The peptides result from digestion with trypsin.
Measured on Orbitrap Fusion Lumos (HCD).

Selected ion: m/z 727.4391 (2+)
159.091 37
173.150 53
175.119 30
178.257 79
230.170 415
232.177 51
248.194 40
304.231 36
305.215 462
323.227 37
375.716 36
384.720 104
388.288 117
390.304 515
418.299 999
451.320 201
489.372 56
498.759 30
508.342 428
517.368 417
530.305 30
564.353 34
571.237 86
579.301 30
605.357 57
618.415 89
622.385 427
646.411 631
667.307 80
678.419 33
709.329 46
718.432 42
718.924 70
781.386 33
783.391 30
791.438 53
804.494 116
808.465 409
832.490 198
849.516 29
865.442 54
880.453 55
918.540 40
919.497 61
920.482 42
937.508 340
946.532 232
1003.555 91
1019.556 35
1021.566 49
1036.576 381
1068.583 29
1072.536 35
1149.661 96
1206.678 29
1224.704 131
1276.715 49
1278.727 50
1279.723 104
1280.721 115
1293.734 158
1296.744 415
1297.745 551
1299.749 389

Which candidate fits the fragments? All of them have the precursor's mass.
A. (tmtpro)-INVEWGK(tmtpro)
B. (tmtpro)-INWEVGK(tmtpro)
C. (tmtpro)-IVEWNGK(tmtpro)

C fits best.

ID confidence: 99%
Peak identities:
  159.09 immonium W
  305.22 whole tag
  390.30 a1
  418.30 b1
  451.32 y1
  489.37 a2
  508.34 y2
  517.37 b2
  605.36 y3-17
  618.42 a3
  622.39 y3
  646.41 b3
  718.43 parent-18(2+)
  718.92 parent-17(2+)
  791.44 y4-17
  804.49 a4
  808.47 y4
  832.49 b4
  918.54 a5
  919.50 y5-18
  920.48 y5-17
  937.51 y5
  946.53 b5
  1003.56 b6
  1019.56 y6-17
  1036.58 y6